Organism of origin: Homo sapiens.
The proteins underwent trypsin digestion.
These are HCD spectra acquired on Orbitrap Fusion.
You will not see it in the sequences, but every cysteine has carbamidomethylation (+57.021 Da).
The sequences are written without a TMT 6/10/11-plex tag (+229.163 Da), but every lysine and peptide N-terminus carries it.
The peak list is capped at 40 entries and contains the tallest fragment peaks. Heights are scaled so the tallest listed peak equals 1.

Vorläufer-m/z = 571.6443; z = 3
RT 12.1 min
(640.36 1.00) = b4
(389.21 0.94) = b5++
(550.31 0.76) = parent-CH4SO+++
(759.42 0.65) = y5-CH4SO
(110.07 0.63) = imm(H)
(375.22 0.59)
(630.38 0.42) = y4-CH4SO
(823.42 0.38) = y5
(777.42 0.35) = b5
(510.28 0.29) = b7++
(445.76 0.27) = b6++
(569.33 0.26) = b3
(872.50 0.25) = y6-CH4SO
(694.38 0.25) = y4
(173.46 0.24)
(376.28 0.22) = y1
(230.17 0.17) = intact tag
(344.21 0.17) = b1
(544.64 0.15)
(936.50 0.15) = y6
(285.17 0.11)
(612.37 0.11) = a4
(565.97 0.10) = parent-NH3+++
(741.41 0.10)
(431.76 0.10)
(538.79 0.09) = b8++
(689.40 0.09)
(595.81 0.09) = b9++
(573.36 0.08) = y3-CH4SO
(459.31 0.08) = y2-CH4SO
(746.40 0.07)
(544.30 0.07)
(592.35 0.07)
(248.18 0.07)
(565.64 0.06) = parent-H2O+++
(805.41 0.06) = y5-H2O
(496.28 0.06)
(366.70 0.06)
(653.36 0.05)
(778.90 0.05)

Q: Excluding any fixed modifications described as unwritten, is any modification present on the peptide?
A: Yes, this peptide has oxidation on M10.

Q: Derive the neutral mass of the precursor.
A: The m/z less the proton mass (1.00728), all multiplied by 3, is 1711.911 Da.

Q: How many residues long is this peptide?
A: Peptide length = 11 residues.

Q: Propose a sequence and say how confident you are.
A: {"NPQAHIEGNM(ox)K": 0.99}

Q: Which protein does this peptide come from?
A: GDP-mannose 4,6 dehydratase (GMDS, O60547), residues 71 to 81.

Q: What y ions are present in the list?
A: y1, y4, y5 and y6.

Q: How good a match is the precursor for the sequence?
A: The theoretical value, m/z 571.6433, yields a relative error of +1.7 ppm.

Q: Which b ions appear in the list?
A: b1, b3, b4, b5, b6, b7, b8 and b9.